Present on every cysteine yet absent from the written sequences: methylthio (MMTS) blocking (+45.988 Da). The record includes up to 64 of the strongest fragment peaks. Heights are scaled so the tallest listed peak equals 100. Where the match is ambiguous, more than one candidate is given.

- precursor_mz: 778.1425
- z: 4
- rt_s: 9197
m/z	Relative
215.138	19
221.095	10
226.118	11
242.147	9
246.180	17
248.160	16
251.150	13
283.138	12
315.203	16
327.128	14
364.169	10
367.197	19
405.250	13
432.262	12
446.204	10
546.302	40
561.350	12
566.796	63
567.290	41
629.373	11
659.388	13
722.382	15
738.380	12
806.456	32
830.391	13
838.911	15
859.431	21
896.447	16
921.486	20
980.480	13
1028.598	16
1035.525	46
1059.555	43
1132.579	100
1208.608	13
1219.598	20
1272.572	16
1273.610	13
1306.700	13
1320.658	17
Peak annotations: 246.180: y2 +VK, 432.262: y3 +W, 546.302: y4 +N, 659.388: y5 +L, 806.456: y6 +F, 921.486: y7 +D, 1035.525: y8 +N, 1132.579: y9 +P, 566.796: y9++, 1219.598: y10 +S, 1320.658: y11 +T, 1272.572: b11, 838.911: b15++, 830.391: b15-NH3++, 980.480: b18-H2O++, 1273.610: b23-H2O++, 215.138: internal LT, 327.128: internal PND, 405.250: internal PPPI
Peptide call: SNM(+15.99)TSTNQHVRPPPILTSPNDFLNWVK
Confidence in the match: probable
Modified residues: oxidation on M3 | Elemental formula: C137H213N39O42S | Calculated monoisotopic mass: 3108.5451 Da | Mass error: -1.4 ppm | Matched intensity: 59% | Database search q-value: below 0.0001

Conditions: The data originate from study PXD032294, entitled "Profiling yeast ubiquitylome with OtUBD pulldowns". Sample source (organism): Saccharomyces cerevisiae. Sample details: material: whole cell lysate, affinity pulldown eluate; medium: YPD; time: mid-exponential phase. The protease used was trypsin. Data acquired on Q Exactive.